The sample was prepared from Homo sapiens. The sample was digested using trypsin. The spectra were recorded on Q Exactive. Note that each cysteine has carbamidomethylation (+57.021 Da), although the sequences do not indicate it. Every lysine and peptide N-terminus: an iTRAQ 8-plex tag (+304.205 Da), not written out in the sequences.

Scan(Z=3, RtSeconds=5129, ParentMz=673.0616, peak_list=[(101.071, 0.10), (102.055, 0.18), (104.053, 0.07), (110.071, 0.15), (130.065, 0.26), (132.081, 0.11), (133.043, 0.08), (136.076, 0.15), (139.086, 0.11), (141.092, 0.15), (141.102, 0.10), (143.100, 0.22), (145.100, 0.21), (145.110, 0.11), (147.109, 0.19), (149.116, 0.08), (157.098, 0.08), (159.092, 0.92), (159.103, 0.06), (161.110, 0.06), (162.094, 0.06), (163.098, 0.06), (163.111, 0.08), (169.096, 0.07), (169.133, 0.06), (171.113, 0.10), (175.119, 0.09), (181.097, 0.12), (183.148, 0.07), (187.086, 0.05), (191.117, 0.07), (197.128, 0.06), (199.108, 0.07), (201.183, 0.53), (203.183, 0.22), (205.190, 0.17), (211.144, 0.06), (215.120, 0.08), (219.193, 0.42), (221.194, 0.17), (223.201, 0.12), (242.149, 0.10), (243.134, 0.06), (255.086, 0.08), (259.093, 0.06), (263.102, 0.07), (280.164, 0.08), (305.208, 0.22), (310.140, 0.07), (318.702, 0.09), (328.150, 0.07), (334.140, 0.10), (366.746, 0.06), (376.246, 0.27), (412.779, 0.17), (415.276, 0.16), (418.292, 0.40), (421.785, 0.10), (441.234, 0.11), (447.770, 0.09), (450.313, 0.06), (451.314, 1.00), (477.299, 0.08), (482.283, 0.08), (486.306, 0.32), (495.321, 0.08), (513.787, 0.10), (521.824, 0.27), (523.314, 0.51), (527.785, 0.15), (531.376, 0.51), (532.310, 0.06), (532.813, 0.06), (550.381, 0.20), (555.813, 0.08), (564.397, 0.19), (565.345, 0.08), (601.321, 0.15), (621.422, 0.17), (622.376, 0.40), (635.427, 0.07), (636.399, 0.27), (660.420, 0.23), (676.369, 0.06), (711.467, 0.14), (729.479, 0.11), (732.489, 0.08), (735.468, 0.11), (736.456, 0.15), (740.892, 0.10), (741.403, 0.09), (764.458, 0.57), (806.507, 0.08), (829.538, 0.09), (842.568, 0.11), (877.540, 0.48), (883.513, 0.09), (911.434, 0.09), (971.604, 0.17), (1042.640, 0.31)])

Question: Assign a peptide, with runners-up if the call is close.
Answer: AFIQLWAFDAVK
Probability: 99%

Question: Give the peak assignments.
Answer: y1 = 451.314, immonium W = 159.092, b4 = 764.458, b2 = 523.314, b5 = 877.540, b1 = 376.246, b3 = 636.399, y2 = 550.381, y3 = 621.422, y4 = 736.456, immonium Q = 101.071, internal-AFD = 334.140, y5 = 883.513, a2 = 495.321